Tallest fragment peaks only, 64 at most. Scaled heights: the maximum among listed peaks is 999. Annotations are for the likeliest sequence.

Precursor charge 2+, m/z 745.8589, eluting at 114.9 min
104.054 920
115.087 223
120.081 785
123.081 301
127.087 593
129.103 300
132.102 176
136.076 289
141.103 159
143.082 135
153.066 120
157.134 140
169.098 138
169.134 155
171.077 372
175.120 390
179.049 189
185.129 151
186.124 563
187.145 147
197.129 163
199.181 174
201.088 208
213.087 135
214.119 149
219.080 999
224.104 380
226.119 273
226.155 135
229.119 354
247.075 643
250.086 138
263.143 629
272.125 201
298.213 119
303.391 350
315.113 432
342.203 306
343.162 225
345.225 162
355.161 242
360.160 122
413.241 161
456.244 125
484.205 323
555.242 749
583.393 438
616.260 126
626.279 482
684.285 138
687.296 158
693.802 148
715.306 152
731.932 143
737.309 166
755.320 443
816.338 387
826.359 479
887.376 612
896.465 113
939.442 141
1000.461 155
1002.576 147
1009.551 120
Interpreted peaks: nothing assigned
What it could be: unassigned
Neutral mass: 1489.703 Da

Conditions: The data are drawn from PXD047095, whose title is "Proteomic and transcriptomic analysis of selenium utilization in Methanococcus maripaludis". Species sampled: Methanococcus maripaludis. Sample details: strain: JJ (DSM 2067); genome: CP026606; material: cells; medium: McSe medium. Proteolysis was carried out with trypsin. Run on Q Exactive, fragmented with HCD.